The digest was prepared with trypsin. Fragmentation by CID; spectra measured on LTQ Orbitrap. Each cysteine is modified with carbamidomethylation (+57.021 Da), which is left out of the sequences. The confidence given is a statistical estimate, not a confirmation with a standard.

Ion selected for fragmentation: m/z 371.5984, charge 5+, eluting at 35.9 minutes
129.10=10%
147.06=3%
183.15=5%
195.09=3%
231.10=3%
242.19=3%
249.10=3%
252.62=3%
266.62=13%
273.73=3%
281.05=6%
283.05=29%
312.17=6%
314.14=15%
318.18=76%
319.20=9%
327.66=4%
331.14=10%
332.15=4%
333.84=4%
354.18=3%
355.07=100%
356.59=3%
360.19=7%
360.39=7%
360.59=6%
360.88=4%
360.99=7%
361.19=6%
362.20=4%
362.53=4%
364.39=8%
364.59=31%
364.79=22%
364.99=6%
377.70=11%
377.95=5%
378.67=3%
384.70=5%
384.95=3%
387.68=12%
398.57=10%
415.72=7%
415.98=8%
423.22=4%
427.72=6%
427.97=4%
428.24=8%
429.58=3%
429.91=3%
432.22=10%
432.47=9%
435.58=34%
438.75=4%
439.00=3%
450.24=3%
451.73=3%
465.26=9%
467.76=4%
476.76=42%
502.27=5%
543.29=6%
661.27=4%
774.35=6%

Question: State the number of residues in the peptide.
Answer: It has 17 residues.

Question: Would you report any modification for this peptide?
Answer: No.

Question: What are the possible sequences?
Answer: GHHEAELKPLAQSHATK - 99%

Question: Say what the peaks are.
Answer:
  129.10 y1-H2O
  195.09 b2
  231.10 b4 2+
  266.62 b5 2+
  314.14 b3-H2O
  318.18 y9 3+
  319.20 y3
  327.66 y6-NH3 2+
  331.14 b6 2+
  332.15 b3
  333.84 b9 3+
  360.19 y16 5+
  360.39 y16 5+ iso1
  360.59 y16 5+ iso2
  360.88 y10 3+
  378.67 b7-H2O 2+
  387.68 b7 2+
  398.57 y11 3+
  428.24 y8 2+
  451.73 b8 2+
  465.26 y13 3+
  467.76 y9-H2O 2+
  476.76 y9 2+
  543.29 y5
  661.27 b6
  774.35 b7